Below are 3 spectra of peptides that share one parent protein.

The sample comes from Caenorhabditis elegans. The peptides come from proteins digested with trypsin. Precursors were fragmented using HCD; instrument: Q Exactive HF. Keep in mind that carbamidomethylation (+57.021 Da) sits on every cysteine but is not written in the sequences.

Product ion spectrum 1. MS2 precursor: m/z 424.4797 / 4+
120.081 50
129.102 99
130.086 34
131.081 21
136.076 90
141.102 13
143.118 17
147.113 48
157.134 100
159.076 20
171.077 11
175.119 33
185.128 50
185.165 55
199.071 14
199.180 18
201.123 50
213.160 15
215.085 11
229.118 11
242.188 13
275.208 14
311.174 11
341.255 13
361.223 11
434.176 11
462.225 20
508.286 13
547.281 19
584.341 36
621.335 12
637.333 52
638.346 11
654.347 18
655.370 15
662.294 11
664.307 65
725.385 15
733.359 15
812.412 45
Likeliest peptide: KLVQDAVESASEYKK
Confidence: 99%
Competing matches: -
Peak assignments: [(147.113, "y1"), (275.208, "y2"), (654.347, "y5"), (725.385, "y6"), (812.412, "y7"), (242.188, "b2"), (341.255, "b3"), (584.341, "b5"), (655.370, "b6"), (129.102, "y1-H2O"), (130.086, "y1-NH3"), (462.225, "y8-H2O²⁺"), (547.281, "y10-H2O²⁺"), (638.346, "b6-NH3"), (136.076, "immonium Y")]

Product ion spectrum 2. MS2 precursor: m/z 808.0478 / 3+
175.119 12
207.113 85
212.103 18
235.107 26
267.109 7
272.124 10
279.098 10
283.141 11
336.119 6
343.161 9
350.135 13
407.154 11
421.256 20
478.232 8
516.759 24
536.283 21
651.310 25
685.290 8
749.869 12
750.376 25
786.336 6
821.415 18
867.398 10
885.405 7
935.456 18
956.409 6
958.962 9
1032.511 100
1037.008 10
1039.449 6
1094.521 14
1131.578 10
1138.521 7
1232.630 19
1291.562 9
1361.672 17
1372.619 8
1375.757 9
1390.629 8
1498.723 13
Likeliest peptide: AYDGVGDFVHETVPNAVDDFVR
Confidence: 99%
Competing matches: -
Peak assignments: [(175.119, "y1"), (421.256, "y3"), (536.283, "y4"), (651.310, "y5"), (750.376, "y6"), (821.415, "y7"), (935.456, "y8"), (1032.511, "y9"), (516.759, "y9²⁺"), (1131.578, "y10"), (1232.630, "y11"), (1361.672, "y12"), (1498.723, "y13"), (749.869, "y13²⁺"), (958.962, "y17²⁺"), (1037.008, "y19²⁺"), (1094.521, "y20²⁺"), (235.107, "b2"), (350.135, "b3"), (407.154, "b4"), (1291.562, "b12"), (1390.629, "b13"), (1372.619, "b13-H2O"), (207.113, "a2"), (212.103, "int. PN"), (267.109, "int. HE"), (272.124, "int. DGV"), (279.098, "int. YD"), (283.141, "int. PNA"), (336.119, "int. YDG")]

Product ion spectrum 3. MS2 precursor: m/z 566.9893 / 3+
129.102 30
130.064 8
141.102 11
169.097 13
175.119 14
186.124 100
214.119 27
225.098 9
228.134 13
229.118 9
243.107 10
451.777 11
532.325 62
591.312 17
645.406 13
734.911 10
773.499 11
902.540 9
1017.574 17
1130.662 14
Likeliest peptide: NVQNIIDEKLPFLR
Confidence: 99%
Competing matches: -
Peak assignments: [(175.119, "y1"), (532.325, "y4"), (645.406, "y5"), (773.499, "y6"), (902.540, "y7"), (451.777, "y7²⁺"), (1017.574, "y8"), (1130.662, "y9"), (214.119, "b2"), (734.911, "y12-NH3²⁺"), (186.124, "a2"), (228.134, "int. VQ"), (229.118, "int. ID"), (243.107, "int. QN")]

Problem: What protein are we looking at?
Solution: Reticulon-like protein (ret-1, G5EDI2).